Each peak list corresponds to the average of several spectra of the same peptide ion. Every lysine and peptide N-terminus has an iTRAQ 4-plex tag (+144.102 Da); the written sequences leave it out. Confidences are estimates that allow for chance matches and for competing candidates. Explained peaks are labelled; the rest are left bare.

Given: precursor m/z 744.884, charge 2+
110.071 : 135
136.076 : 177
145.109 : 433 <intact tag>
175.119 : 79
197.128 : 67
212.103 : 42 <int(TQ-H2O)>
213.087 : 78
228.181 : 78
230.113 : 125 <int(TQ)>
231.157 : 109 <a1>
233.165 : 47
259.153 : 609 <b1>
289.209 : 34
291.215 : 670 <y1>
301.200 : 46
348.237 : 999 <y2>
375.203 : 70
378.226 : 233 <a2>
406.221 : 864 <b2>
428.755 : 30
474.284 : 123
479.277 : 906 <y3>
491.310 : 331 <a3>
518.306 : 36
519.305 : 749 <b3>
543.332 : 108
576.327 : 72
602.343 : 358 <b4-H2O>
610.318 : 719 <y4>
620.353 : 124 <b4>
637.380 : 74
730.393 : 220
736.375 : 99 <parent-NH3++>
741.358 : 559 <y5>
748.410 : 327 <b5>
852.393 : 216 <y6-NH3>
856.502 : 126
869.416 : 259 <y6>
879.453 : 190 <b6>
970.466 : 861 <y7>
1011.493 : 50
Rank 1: NFITQMMMGK, 0.99
Modified residues: only the fixed ones
Calculated mass: 1487.7542 Da
Cleavages seen: 9 of 9
Order taken from the database: none

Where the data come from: The sample was sourced from Plasmodium falciparum. Fragment ions were generated by HCD.